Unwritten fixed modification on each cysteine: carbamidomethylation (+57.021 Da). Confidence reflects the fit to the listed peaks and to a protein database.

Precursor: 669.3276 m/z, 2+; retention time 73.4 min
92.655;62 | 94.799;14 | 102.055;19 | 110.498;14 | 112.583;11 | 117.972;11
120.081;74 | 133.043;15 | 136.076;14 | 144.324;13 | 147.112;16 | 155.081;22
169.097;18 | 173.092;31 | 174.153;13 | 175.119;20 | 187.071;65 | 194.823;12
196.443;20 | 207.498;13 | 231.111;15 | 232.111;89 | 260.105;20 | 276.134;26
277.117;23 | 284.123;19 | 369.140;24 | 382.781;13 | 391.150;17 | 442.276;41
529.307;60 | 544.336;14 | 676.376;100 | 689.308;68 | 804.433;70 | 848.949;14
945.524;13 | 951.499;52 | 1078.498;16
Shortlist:
1. EAGEFQFSPAVR [confident, 99%]
Chemical formula: C60H88N16O19
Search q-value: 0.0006
Source protein: Tyrosine-protein phosphatase non-receptor type 23 (PTPN23, A0A671VJB7)
Organism: Sparus aurata
Ions assigned:
102.055: a1
120.081: imm F
169.097: internal PA
173.092: a2
175.119: y1
187.071: internal GE
276.134: internal FQ
277.117: internal EF
369.140: b4-H2O
442.276: y4
529.307: y5
676.376: y6
804.433: y7
951.499: y8

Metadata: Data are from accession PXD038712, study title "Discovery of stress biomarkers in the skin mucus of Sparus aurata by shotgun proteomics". The origin of the sample is Sparus aurata. Sample details: material: skin mucus; treatment: hypoxia. Protein cleavage by trypsin. What were the spectra measured on? Q Exactive.